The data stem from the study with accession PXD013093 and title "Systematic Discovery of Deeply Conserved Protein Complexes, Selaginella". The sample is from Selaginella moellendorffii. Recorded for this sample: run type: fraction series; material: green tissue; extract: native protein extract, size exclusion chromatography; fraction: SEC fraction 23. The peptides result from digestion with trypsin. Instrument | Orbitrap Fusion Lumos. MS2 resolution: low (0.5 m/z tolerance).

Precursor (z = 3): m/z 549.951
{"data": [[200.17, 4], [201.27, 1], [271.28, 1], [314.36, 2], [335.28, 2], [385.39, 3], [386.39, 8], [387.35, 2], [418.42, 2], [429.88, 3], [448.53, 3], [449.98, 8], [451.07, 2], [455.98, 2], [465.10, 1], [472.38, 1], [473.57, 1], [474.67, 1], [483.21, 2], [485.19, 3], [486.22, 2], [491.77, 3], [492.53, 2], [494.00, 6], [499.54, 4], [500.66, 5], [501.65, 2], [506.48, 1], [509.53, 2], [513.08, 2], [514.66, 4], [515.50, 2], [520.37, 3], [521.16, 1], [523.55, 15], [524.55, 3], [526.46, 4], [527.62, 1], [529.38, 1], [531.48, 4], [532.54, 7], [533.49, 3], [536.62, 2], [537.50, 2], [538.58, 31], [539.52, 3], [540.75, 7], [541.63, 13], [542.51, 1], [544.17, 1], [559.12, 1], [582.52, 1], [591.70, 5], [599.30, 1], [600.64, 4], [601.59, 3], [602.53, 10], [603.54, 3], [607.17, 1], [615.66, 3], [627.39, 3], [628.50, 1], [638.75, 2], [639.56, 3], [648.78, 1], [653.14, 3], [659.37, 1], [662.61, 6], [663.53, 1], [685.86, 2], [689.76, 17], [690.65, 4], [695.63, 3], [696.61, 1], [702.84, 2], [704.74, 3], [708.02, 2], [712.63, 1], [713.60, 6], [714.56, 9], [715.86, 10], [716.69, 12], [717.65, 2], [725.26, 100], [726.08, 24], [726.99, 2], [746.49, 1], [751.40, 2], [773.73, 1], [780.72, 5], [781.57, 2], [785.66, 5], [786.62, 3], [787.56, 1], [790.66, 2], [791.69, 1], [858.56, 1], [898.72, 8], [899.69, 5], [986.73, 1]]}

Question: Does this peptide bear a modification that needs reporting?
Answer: No, none.

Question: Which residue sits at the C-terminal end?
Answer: Lysine, written K.

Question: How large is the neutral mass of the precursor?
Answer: The calculation (m/z − 1.00728) × 3 returns 1646.831 Da.

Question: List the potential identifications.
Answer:
#1 AQATDHYAQLTITSK - 0.99

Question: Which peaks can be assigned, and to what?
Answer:
b(2) 200.17
b(8)++ 429.88
b(10)-H2O++ or b(10)-NH3++ 541.63
y(12)++ 689.76
y(13)-H2O++ 715.86
y(13)-NH3++ 716.69
y(13)++ 725.26

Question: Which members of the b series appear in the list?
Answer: b2 and b8.

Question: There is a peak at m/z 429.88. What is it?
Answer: You are looking at b(8)++ at m/z 429.88, which corresponds to the first 8 residues (AQATDHYA), charge 2+.

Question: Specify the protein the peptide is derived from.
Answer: non-reducing end alpha-L-arabinofuranosidase (SELMODRAFT_125649, D8SV45), residues 164 to 178.